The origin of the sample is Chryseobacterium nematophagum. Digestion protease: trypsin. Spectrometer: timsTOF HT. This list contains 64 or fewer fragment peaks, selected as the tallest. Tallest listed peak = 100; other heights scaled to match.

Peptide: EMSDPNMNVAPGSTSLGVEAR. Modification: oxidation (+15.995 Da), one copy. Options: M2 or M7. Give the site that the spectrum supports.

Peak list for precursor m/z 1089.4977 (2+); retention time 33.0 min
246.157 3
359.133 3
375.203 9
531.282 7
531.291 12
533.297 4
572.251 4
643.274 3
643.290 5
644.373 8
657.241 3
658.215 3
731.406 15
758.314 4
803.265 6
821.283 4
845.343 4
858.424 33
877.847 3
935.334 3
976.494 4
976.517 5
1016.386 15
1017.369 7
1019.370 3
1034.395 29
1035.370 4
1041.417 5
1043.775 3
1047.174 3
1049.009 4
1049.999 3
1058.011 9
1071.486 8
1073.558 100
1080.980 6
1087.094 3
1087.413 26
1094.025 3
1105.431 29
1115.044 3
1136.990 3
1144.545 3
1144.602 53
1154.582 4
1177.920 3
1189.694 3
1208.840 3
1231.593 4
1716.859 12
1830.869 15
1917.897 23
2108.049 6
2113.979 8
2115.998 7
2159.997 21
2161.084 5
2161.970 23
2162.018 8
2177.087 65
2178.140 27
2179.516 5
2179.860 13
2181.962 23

The modification is on M7: EMSDPNM[+15.9949]NVAPGSTSLGVEAR. y17²⁺ at 858.424, y18 at 1830.869 and y19 at 1917.897: consistent with M7, not with M2.

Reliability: 99%
Fragment matches:
1073.558	y11
1144.602	y12
858.424	y17²⁺
1034.395	b9
1105.431	b10
1087.413	b10-H2O
1917.897	y19
731.406	y7
1830.869	y18
1016.386	b9-H2O
531.291	y5
375.203	y3
644.373	y6
1017.369	b9-NH3
803.265	b7-H2O
1080.980	parent-NH3²⁺
643.290	int. PNM[+15.9949]NVA
976.517	y10
821.283	b7
572.251	int. PNM[+15.9949]NV
935.334	b8
246.157	y2